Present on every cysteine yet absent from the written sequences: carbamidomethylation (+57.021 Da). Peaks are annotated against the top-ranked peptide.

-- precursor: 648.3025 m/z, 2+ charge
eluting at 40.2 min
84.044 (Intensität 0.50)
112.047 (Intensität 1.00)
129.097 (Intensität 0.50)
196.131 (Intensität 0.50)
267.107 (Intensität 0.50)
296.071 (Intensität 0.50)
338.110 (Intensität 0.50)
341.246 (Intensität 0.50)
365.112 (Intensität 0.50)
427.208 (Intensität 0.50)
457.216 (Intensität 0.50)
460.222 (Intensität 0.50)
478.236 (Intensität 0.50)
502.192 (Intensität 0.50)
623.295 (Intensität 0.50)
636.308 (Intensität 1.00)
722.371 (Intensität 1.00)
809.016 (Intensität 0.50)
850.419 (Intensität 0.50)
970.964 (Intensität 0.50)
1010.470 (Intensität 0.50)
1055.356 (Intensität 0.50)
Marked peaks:
| m/z | ion |
|---|---|
| 623.295 | y5 |
| 722.371 | y6 +V |
| 850.419 | y7 +Q |
| 1010.470 | y8 +C |
| 84.044 | immonium E-H2O |
Best candidate: DGLCQVSM(ox)ELK [90%]
Modifications: oxidation on M8
Formula: C52H90N14O20S2
Share of listed intensity explained: 24%
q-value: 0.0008
Precursor neutral mass: 1294.590 Da

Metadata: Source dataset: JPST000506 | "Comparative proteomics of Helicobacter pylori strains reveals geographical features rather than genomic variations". Recorded for this sample: organism: Helicobacter pylori. The digest was prepared with trypsin.